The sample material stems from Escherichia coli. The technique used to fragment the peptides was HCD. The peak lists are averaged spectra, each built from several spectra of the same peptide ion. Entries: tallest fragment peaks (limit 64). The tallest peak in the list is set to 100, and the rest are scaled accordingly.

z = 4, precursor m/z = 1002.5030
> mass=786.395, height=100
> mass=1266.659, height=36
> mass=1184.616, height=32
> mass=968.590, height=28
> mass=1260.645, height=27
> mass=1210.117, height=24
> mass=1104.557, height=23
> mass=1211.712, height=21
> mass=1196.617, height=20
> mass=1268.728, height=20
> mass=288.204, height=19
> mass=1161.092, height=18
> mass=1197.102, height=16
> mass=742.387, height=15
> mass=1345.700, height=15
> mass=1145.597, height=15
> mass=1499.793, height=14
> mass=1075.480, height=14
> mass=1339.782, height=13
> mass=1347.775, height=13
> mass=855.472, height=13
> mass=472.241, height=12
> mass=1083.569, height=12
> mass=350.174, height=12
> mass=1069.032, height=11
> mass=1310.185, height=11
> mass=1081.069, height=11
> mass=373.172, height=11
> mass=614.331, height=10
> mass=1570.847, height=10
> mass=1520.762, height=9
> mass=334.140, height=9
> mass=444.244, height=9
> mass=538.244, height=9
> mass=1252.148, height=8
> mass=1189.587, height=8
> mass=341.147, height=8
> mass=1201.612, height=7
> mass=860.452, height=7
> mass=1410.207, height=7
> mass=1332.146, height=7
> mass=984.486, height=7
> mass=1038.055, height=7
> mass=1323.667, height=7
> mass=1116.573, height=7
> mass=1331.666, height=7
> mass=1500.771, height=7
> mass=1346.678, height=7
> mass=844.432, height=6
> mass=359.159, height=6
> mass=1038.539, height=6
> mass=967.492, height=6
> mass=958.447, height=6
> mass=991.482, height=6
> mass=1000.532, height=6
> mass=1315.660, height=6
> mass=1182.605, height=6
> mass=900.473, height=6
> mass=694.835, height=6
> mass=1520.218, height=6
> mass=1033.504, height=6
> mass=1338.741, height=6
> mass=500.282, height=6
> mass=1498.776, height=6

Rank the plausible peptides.
GSPKLPSC(cam)GFSAQAVQALAAC(cam)GERFAYVDILQNPDIR (prob. 0.99)

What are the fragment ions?
y_2 at 288.20, y_4 at 500.28, y_5 at 614.33, b_14++ at 694.84, y_6 at 742.39, y_7 at 855.47, y_14++ at 860.45, b_18++ at 900.47, y_8 at 968.59, y_17++ at 1033.50, y_18++ at 1069.03, y_9 at 1083.57, y_19++ at 1104.56, y_20++ at 1161.09, y_10 at 1182.61, b_12 at 1189.59, y_21++ at 1196.62, y_21++ isotope at 1197.10, y_22-NH3++ at 1252.15, y_22++ at 1260.65, y_23++ at 1310.19, b_26++ at 1331.67, b_26++ isotope at 1332.15, y_11 at 1345.70, b_29++ at 1520.22

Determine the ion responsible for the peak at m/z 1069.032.
Ion y_18++ is the peak at m/z 1069.032: the last 18 residues (ACGERFAYVDILQNPDIR), charge 2+.